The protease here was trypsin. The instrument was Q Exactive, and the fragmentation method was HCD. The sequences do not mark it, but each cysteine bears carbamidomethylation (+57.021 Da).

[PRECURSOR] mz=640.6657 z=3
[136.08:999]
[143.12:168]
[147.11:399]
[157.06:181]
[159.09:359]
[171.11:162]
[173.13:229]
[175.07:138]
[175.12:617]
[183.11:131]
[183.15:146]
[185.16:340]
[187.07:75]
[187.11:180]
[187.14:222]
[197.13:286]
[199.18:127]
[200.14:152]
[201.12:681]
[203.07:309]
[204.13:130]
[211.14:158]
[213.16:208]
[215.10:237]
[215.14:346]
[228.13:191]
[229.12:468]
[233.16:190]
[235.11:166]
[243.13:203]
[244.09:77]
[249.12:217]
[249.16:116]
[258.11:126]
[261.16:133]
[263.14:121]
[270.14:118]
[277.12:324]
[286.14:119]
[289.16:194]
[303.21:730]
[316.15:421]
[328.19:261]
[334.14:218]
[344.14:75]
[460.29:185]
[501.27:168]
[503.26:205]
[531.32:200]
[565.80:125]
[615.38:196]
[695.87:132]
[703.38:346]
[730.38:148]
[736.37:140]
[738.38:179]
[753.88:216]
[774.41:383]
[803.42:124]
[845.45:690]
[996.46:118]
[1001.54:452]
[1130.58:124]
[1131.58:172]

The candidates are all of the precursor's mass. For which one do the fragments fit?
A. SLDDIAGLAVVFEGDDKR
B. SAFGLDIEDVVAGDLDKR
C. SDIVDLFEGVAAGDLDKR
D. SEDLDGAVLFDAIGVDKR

C; SDIVDLFEGVAAGDLDKR. Ion types: b and y; matched: 4 for A, 5 for B, 13 for C and 2 for D.

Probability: 0.99
Annotation: y1 +R (175.12) | y2 +K (303.21) | y4 +LD (531.32) | y6 +GD (703.38) | y7 +A (774.41) | y8 +A (845.45) | y10 +GV (1001.54) | y10++ (501.27) | y11 +E (1130.58) | y11++ (565.80) | y13++ +LF (695.87) | b2 +SD (203.07) | b3 +I (316.15) | a2 (175.07) | int GVA (228.13) | int AGD (244.09) | int EGV (286.14) | int DIV (328.19) | int FEG (334.14) | int DLD (344.14) | y11 13C (1131.58)